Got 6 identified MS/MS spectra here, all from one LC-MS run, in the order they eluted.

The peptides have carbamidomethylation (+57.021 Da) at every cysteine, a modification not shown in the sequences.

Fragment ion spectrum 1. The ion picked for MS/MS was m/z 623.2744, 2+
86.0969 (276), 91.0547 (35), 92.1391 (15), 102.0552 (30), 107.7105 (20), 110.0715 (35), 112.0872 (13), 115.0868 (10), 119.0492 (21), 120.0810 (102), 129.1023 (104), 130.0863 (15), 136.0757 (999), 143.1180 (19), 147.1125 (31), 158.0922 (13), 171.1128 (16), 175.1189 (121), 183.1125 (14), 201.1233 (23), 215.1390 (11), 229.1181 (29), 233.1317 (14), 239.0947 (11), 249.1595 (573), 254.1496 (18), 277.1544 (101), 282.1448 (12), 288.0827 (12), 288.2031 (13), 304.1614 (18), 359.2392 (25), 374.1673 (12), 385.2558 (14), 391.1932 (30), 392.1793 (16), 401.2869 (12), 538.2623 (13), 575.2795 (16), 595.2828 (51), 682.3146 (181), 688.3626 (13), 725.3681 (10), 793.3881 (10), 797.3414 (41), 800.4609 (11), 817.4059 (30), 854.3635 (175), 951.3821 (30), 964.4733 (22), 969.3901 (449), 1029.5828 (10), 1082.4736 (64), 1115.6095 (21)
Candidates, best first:
1) YLDGDSGFSER [near certain, 99%]
Peaks accounted for:
86.0969 276 imm. L/I
91.0547 35 ?
92.1391 15 ?
102.0552 30 imm. E
107.7105 20 ?
110.0715 35 ?
112.0872 13 imm. R-17
115.0868 10 ?
119.0492 21 ?
120.0810 102 imm. F
129.1023 104 ?
130.0863 15 ?
136.0757 999 imm. Y
143.1180 19 ?
147.1125 31 ?
158.0922 13 y1-17
171.1128 16 ?
175.1189 121 y1
183.1125 14 ?
201.1233 23 int LD-28
215.1390 11 ?
229.1181 29 int LD
233.1317 14 ?
239.0947 11 ?
249.1595 573 a2
254.1496 18 ?
277.1544 101 b2
282.1448 12 ?
288.0827 12 int DGD
288.2031 13 ?
304.1614 18 y2
359.2392 25 ?
374.1673 12 b3-18
385.2558 14 ?
391.1932 30 y3
392.1793 16 b3
401.2869 12 ?
538.2623 13 y4
575.2795 16 ?
595.2828 51 y5
682.3146 181 y6
688.3626 13 ?
725.3681 10 ?
793.3881 10 ?
797.3414 41 y7
800.4609 11 ?
817.4059 30 ?
854.3635 175 y8
951.3821 30 y9-18
964.4733 22 ?
969.3901 449 y9
1029.5828 10 ?
1082.4736 64 y10
1115.6095 21 ?

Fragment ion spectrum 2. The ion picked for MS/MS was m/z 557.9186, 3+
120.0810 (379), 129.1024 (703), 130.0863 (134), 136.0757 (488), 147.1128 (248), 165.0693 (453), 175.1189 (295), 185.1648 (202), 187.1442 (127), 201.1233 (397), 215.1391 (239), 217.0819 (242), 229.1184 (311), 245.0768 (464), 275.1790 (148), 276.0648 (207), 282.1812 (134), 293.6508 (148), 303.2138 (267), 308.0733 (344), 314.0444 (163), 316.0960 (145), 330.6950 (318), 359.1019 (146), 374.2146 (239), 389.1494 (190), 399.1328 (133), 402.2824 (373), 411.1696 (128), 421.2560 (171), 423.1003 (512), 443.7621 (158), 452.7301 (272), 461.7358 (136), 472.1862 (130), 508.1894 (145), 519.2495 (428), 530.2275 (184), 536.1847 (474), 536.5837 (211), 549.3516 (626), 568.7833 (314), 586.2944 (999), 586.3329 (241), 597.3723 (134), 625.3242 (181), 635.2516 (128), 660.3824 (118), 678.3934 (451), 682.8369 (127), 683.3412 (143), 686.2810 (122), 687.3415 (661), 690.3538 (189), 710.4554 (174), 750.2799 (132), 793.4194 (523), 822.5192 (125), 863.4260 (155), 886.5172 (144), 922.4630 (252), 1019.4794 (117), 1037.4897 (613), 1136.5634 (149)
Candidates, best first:
1) M[Oxidation]CDLVDEDEFVRK [near certain, 99%]
Peaks accounted for:
120.0810 379 imm. F
129.1024 703 y1-18
130.0863 134 y1-17
136.0757 488 ?
147.1128 248 y1
165.0693 453 ?
175.1189 295 ?
185.1648 202 ?
187.1442 127 ?
201.1233 397 int DL-28
215.1391 239 ?
217.0819 242 int DE-28
229.1184 311 int DL
245.0768 464 int DE
275.1790 148 y4^2+
276.0648 207 int CD
282.1812 134 ?
293.6508 148 ?
303.2138 267 y2
308.0733 344 b2
314.0444 163 ?
316.0960 145 ?
330.6950 318 y5-18^2+
359.1019 146 b3-64
374.2146 239 ?
389.1494 190 int CDL
399.1328 133 ?
402.2824 373 y3
411.1696 128 ?
421.2560 171 ?
423.1003 512 b3
443.7621 158 ?
452.7301 272 y7-18^2+
461.7358 136 y7^2+
472.1862 130 b4-64
508.1894 145 a4
519.2495 428 y8^2+
530.2275 184 ?
536.1847 474 b4
536.5837 211 precursor-64^3+
549.3516 626 y4
568.7833 314 y9^2+
586.2944 999 ?
586.3329 241 ?
597.3723 134 ?
625.3242 181 y10^2+
635.2516 128 b5
660.3824 118 y5-18
678.3934 451 y5
682.8369 127 y11^2+
683.3412 143 y11^2+ iso1
686.2810 122 b6-64
687.3415 661 ?
690.3538 189 ?
710.4554 174 ?
750.2799 132 b6
793.4194 523 y6
822.5192 125 ?
863.4260 155 ?
886.5172 144 ?
922.4630 252 y7
1019.4794 117 y8-18
1037.4897 613 y8
1136.5634 149 y9

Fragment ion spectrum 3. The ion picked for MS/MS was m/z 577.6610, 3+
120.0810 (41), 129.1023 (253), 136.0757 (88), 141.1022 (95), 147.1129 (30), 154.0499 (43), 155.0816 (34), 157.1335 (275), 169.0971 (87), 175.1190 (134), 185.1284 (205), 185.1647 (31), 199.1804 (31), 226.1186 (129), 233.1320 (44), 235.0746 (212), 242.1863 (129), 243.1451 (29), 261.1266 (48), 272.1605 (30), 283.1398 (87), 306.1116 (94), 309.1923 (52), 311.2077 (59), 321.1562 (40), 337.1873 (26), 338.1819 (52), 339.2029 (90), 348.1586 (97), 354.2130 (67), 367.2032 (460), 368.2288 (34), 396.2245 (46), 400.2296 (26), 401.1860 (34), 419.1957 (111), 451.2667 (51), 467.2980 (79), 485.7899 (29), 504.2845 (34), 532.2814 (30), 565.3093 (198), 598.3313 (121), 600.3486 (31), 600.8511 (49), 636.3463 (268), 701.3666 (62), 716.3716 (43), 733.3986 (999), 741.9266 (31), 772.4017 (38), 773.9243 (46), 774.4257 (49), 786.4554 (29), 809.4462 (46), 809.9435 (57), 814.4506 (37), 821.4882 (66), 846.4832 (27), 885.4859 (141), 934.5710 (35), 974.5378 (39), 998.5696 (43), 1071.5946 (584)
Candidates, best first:
1) IASM[Oxidation]LKPGAIPANIYR [near certain, 99%]
Peaks accounted for:
120.0810 41 ?
129.1023 253 ?
136.0757 88 imm. Y
141.1022 95 int PA-28
147.1129 30 ?
154.0499 43 ?
155.0816 34 int PG
157.1335 275 a2
169.0971 87 int PA
175.1190 134 y1
185.1284 205 b2
185.1647 31 ?
199.1804 31 ?
226.1186 129 int PGA
233.1320 44 int M[Oxidation]L-28
235.0746 212 int SM[Oxidation]
242.1863 129 int LK
243.1451 29 ?
261.1266 48 int M[Oxidation]L
272.1605 30 b3
283.1398 87 int PAN
306.1116 94 int ASM[Oxidation]
309.1923 52 ?
311.2077 59 ?
321.1562 40 y2-17
337.1873 26 ?
338.1819 52 y2
339.2029 90 int PGAI
348.1586 97 int SM[Oxidation]L
354.2130 67 int KPGA
367.2032 460 y6^2+
368.2288 34 ?
396.2245 46 int IPAN
400.2296 26 ?
401.1860 34 b4-18
419.1957 111 b4
451.2667 51 y3
467.2980 79 ?
485.7899 29 ?
504.2845 34 a5
532.2814 30 b5
565.3093 198 y4
598.3313 121 ?
600.3486 31 y11^2+
600.8511 49 ?
636.3463 268 y5
701.3666 62 ?
716.3716 43 y6-17
733.3986 999 y6
741.9266 31 y14-64^2+
772.4017 38 ?
773.9243 46 y14^2+
774.4257 49 y14^2+ iso1
786.4554 29 a8
809.4462 46 y15^2+
809.9435 57 y15^2+ iso1
814.4506 37 b8
821.4882 66 b9-64
846.4832 27 y7
885.4859 141 b9
934.5710 35 b10-64
974.5378 39 y9
998.5696 43 b10
1071.5946 584 y10

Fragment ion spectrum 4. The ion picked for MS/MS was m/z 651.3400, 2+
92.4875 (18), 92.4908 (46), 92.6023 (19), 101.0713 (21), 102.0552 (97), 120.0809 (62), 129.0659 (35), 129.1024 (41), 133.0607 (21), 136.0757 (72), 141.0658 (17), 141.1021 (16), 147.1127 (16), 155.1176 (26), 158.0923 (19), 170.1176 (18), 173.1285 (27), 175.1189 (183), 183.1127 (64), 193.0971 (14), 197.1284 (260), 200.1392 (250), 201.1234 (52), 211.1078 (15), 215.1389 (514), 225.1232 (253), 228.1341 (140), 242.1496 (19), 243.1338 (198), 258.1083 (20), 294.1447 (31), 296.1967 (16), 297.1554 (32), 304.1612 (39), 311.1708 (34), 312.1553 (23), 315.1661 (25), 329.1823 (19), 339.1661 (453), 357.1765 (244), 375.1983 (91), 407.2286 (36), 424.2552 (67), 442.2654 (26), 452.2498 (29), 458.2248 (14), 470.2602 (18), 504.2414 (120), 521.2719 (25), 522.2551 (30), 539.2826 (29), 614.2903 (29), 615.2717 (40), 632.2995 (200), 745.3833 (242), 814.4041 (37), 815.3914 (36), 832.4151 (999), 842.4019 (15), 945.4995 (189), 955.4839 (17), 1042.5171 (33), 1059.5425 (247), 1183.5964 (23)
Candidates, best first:
1) ELNISLQEAER [near certain, 99%]
Peaks accounted for:
92.4875 18 ?
92.4908 46 ?
92.6023 19 ?
101.0713 21 imm. Q
102.0552 97 a1
120.0809 62 ?
129.0659 35 ?
129.1024 41 ?
133.0607 21 ?
136.0757 72 ?
141.0658 17 ?
141.1021 16 ?
147.1127 16 ?
155.1176 26 ?
158.0923 19 y1-17
170.1176 18 ?
173.1285 27 int IS-28
175.1189 183 y1
183.1127 64 int IS-18
193.0971 14 ?
197.1284 260 ?
200.1392 250 int LN-28
201.1234 52 int IS
211.1078 15 ?
215.1389 514 a2
225.1232 253 b2-18
228.1341 140 int LN
242.1496 19 int LQ
243.1338 198 b2
258.1083 20 int QE
294.1447 31 ?
296.1967 16 ?
297.1554 32 int NIS-18
304.1612 39 y2
311.1708 34 ?
312.1553 23 ?
315.1661 25 int NIS
329.1823 19 a3
339.1661 453 b3-18
357.1765 244 b3
375.1983 91 y3
407.2286 36 ?
424.2552 67 ?
442.2654 26 a4
452.2498 29 b4-18
458.2248 14 int SLQE
470.2602 18 b4
504.2414 120 y4
521.2719 25 y9-18^2+
522.2551 30 ?
539.2826 29 b5-18
614.2903 29 y5-18
615.2717 40 y5-17
632.2995 200 y5
745.3833 242 y6
814.4041 37 y7-18
815.3914 36 y7-17
832.4151 999 y7
842.4019 15 ?
945.4995 189 y8
955.4839 17 ?
1042.5171 33 y9-17
1059.5425 247 y9
1183.5964 23 ?

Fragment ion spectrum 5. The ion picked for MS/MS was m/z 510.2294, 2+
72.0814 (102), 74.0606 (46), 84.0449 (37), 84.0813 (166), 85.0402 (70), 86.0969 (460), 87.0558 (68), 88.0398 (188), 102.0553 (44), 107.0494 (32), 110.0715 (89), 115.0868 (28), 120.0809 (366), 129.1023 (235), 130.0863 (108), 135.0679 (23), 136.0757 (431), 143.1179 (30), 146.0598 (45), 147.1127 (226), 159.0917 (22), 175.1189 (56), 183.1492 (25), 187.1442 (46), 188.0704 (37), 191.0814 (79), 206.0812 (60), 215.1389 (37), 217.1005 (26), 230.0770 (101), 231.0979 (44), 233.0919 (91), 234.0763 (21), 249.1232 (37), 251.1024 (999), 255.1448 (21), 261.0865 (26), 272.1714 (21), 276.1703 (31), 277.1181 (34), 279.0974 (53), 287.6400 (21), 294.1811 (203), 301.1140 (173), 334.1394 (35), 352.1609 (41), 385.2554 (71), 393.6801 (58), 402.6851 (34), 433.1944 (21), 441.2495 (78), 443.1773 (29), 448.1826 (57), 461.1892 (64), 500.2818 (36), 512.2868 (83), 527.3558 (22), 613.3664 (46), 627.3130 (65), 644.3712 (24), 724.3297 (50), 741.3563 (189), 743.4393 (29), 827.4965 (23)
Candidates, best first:
1) DYNDAFFK [near certain, 99%]
Peaks accounted for:
72.0814 102 ?
74.0606 46 ?
84.0449 37 ?
84.0813 166 imm. K-17
85.0402 70 ?
86.0969 460 ?
87.0558 68 imm. N
88.0398 188 a1
102.0553 44 ?
107.0494 32 ?
110.0715 89 ?
115.0868 28 ?
120.0809 366 imm. F
129.1023 235 y1-18
130.0863 108 y1-17
135.0679 23 ?
136.0757 431 imm. Y
143.1179 30 ?
146.0598 45 ?
147.1127 226 y1
159.0917 22 ?
175.1189 56 ?
183.1492 25 ?
187.1442 46 ?
188.0704 37 ?
191.0814 79 ?
206.0812 60 ?
215.1389 37 ?
217.1005 26 ?
230.0770 101 int ND
231.0979 44 ?
233.0919 91 ?
234.0763 21 ?
249.1232 37 ?
251.1024 999 a2
255.1448 21 ?
261.0865 26 b2-18
272.1714 21 ?
276.1703 31 y2-18
277.1181 34 ?
279.0974 53 b2
287.6400 21 ?
294.1811 203 y2
301.1140 173 int NDA
334.1394 35 int DAF
352.1609 41 ?
385.2554 71 ?
393.6801 58 ?
402.6851 34 ?
433.1944 21 ?
441.2495 78 y3
443.1773 29 ?
448.1826 57 int NDAF
461.1892 64 ?
500.2818 36 ?
512.2868 83 y4
527.3558 22 ?
613.3664 46 ?
627.3130 65 y5
644.3712 24 ?
724.3297 50 y6-17
741.3563 189 y6
743.4393 29 ?
827.4965 23 ?

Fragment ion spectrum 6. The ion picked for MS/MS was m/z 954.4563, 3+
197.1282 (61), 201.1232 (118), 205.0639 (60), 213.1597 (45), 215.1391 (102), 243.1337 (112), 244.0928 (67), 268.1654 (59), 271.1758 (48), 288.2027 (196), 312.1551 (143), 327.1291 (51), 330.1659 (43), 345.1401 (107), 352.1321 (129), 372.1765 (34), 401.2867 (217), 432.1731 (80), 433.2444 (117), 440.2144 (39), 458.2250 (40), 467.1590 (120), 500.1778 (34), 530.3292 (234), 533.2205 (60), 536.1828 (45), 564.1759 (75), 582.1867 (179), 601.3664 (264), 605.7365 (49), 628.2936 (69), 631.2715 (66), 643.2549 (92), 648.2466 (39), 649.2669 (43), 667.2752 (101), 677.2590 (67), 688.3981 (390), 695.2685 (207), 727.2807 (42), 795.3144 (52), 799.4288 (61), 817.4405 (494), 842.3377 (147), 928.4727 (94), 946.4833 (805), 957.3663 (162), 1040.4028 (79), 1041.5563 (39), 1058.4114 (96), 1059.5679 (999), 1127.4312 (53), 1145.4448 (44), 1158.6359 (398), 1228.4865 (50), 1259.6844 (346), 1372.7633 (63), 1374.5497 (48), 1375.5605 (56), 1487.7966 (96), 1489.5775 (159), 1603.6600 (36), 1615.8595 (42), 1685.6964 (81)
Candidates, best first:
1) M[Oxidation]GFDDIFDTSTGADLTVLEESAELLR [near certain, 99%]
Peaks accounted for:
197.1282 61 int LT-18
201.1232 118 int TV
205.0639 60 b2
213.1597 45 int VL
215.1391 102 int LT
243.1337 112 int LE
244.0928 67 int GAD
268.1654 59 ?
271.1758 48 y2-17
288.2027 196 y2
312.1551 143 int DLT-18
327.1291 51 ?
330.1659 43 int DLT
345.1401 107 int TGAD
352.1321 129 b3
372.1765 34 int LEE
401.2867 217 y3
432.1731 80 ?
433.2444 117 ?
440.2144 39 ?
458.2250 40 ?
467.1590 120 b4
500.1778 34 ?
530.3292 234 y4
533.2205 60 ?
536.1828 45 ?
564.1759 75 b5-18
582.1867 179 b5
601.3664 264 y5
605.7365 49 ?
628.2936 69 ?
631.2715 66 b6-64
643.2549 92 ?
648.2466 39 ?
649.2669 43 ?
667.2752 101 a6
677.2590 67 b6-18
688.3981 390 y6
695.2685 207 b6
727.2807 42 ?
795.3144 52 ?
799.4288 61 y7-18
817.4405 494 y7
842.3377 147 b7
928.4727 94 y8-18
946.4833 805 y8
957.3663 162 b8
1040.4028 79 b9-18
1041.5563 39 y9-18
1058.4114 96 b9
1059.5679 999 y9
1127.4312 53 b10-18
1145.4448 44 b10
1158.6359 398 y10
1228.4865 50 b11-18
1259.6844 346 y11
1372.7633 63 y12
1374.5497 48 b13
1375.5605 56 b13 iso1
1487.7966 96 y13
1489.5775 159 b14
1603.6600 36 ?
1615.8595 42 y15
1685.6964 81 b16-18

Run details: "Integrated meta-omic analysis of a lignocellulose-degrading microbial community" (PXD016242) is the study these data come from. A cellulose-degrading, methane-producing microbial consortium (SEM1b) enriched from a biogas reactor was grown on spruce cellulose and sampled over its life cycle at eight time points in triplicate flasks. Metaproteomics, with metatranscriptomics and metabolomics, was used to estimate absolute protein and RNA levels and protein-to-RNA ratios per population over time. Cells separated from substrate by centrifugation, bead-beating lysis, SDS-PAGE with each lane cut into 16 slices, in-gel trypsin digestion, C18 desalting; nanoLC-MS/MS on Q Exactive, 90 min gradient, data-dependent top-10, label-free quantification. Experimental condition: organism: SEM1b microbial consortium (Ruminiclostridium thermocellum, Coprothermobacter proteolyticus, Methanothermobacter thermautotrophicus and others); material: cells from culture; medium: spruce cellulose medium; time: 23 h. Enzyme used for proteolysis: trypsin. Spectra were acquired by HCD fragmentation; the instrument was Q Exactive.